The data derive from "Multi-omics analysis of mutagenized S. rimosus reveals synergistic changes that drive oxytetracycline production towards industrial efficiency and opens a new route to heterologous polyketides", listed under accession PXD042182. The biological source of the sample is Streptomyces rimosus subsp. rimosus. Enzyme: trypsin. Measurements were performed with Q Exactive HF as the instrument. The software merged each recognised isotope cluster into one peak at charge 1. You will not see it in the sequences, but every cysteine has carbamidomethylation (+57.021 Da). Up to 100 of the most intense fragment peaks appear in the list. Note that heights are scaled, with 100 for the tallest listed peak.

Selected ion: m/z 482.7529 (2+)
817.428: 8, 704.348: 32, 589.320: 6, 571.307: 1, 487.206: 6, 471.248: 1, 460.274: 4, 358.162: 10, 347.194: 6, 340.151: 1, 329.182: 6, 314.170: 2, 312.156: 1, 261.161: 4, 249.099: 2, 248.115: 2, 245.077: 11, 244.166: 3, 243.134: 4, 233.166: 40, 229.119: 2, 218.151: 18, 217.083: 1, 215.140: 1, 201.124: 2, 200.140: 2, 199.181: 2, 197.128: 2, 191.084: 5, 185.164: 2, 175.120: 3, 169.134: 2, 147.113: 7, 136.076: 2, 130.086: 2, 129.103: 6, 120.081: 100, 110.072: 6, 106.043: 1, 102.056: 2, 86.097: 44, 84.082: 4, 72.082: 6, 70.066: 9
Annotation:
imm K-17 84.08
imm L/I 86.10
imm E 102.06
imm F 120.08
y_1-18 129.10
y_1-17 130.09
y_1 147.11
y_2-18 200.14
y_2-17 201.12
int EL-28 215.14
int DE-28 217.08
y_2 218.15
int LD 229.12
a_2 233.17
int EL 243.13
int DE 245.08
b_2 261.16
int LEA 314.17
y_3-18 329.18
int LDE-18 340.15
y_3 347.19
int LDE 358.16
y_4 460.27
int LDEL 471.25
int DELE 487.21
y_5-18 571.31
y_5 589.32
y_6 704.35
y_7 817.43
Peptide call: FLDELEAK, very strong
Modified residues: none
Formula: C44H69N9O15
Mass error: -0.1 ppm
Explained intensity: 88%
Cleavages seen: 7 of 7
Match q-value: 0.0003
Protein: ATP synthase subunit b (atpF, A0ABY3YYV7)
Location: 169-176
Species: Streptomyces rimosus